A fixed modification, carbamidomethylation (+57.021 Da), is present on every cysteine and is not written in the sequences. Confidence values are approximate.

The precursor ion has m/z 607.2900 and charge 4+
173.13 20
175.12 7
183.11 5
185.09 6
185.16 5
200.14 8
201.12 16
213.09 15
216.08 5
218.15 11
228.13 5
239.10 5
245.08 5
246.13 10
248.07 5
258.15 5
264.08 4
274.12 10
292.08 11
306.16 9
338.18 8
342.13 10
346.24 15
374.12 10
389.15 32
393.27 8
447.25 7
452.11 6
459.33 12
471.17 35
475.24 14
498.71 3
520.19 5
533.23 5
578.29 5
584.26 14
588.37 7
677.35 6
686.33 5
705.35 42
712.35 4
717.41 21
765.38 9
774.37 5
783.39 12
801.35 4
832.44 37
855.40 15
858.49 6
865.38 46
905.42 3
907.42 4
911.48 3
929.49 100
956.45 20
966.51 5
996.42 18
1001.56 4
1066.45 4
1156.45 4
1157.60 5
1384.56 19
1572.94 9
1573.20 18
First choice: SIHHMVCMCLDIPDEEIKAK (confidence 99%)
Mods: only the fixed ones; Chemical formula: C102H168N28O32S4; Matched intensity: 76%; Backbone bonds with an ion: 16 of 19; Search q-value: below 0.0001; Observed mass: 2425.131 Da
Peak identities: 929.49 y8+; 865.38 b7+; 705.35 b6+; 832.44 y7+; 471.17 internal PDEE; 389.15 internal CLD; 717.41 y6+; 173.13 a2+; 1384.56 b11+; 996.42 b8+; 201.12 b2+; 213.09 internal PD; 346.24 y3+; 475.24 b4+; 584.26 internal PDEEI; 459.33 y4+; 218.15 y2+; 292.08 internal CM; 274.12 internal CL; 342.13 internal PDE; 374.12 internal DEE; 246.13 internal CL-CO; 338.18 b3+; 200.14 y2-H2O+; 447.25 a4+; 588.37 y5+; 452.11 internal CMC; 677.35 a6+; 185.09 internal PD-CO; 1157.60 y10+; 245.08 internal DE; 183.11 b2-H2O+; 520.19 internal MCLD; 264.08 internal CM-CO; 712.35 internal PDEEIK; 1156.45 b9+; 911.48 y8-H2O+; 498.71 b8++

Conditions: This one is from Schistosoma mansoni. Sample details: material: esophageal fragment; time: adult, 45 days after mouse infection. Proteolytic enzyme: trypsin.